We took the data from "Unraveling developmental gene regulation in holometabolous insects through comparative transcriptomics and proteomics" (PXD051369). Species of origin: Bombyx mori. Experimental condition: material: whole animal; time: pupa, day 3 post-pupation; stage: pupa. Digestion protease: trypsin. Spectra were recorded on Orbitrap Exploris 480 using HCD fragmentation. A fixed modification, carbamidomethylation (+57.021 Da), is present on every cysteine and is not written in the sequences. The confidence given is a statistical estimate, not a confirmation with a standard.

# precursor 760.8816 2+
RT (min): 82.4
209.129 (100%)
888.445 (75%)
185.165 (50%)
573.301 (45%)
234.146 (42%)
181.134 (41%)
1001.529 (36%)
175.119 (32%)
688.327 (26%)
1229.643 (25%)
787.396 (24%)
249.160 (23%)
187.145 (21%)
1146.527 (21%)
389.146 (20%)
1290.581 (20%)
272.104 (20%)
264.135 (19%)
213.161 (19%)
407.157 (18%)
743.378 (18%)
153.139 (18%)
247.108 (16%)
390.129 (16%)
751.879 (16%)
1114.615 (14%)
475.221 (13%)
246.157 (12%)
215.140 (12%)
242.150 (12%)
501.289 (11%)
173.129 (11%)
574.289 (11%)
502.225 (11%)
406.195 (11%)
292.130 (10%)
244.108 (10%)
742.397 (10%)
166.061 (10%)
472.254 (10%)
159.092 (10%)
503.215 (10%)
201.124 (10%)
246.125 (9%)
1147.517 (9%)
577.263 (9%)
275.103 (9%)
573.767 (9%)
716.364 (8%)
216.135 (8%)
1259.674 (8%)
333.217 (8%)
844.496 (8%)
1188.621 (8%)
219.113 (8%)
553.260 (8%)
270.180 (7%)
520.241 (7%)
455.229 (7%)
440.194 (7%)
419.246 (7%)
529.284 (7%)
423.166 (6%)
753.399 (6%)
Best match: QYDLLTVDTPEAR
Estimated probability: 0.99
Modified residues: none
Chemical formula: C66H105N17O24
Error: -2.1 ppm
Share of listed intensity explained: 44%
Bonds covered: 10 of 12
Fragment annotation: 173.129: TV-CO internal | 175.119: y1 | 187.145: LT-CO internal | 201.124: TV internal | 215.140: LT internal | 246.157: y2 | 264.135: a2 | 275.103: b2-NH3 | 292.130: b2 | 389.146: b3-H2O | 390.129: b3-NH3 | 407.157: b3 | 455.229: y4-NH3 | 472.254: y4 | 503.215: b4-NH3 | 520.241: b4 | 573.301: y5 | 688.327: y6 | 716.364: b6-H2O | 751.879: p-H2O^2 | 787.396: y7 | 888.445: y8 | 1001.529: y9 | 1114.615: y10 | 1229.643: y11